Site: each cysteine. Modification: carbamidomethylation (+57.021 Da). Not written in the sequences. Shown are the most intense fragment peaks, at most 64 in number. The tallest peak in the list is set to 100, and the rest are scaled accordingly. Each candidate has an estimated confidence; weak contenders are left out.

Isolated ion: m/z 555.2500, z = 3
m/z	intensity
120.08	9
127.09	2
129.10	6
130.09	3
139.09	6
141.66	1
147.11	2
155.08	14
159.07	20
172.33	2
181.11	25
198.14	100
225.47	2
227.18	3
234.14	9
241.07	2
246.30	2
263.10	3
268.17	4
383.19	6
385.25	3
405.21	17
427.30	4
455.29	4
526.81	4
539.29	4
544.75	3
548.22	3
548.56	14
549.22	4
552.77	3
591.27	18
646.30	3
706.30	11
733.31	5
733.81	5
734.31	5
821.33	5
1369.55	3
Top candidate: [Acetyl]-RPGLDFDDDGEGNSK
Confidence: fairly confident, 90%
PTMs: acetylation on the N-terminus
Calculated mass: 1662.7122 Da
Matched intensity: 31%
Observed mass: 1662.728 Da
Peak annotations:
120.08	9	Imm-F
127.09	2	?
129.10	6	y1-H2O
130.09	3	y1-NH3
139.09	6	?
141.66	1	?
147.11	2	y1
155.08	14	?
159.07	20	?
172.33	2	?
181.11	25	?
198.14	100	?
225.47	2	?
227.18	3	?
234.14	9	y2
241.07	2	?
246.30	2	?
263.10	3	?
268.17	4	int PGL
383.19	6	int PGLD
385.25	3	?
405.21	17	y4
427.30	4	?
455.29	4	?
526.81	4	?
539.29	4	?
544.75	3	?
548.22	3	?
548.56	14	?
549.22	4	?
552.77	3	?
591.27	18	y6
646.30	3	?
706.30	11	y7
733.31	5	y14^2+
733.81	5	y14^2+ isotope
734.31	5	y14^2+ 2nd isotope
821.33	5	y8
1369.55	3	?

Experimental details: This one is from Homo sapiens. Digestion enzyme: trypsin. Fragmented using HCD.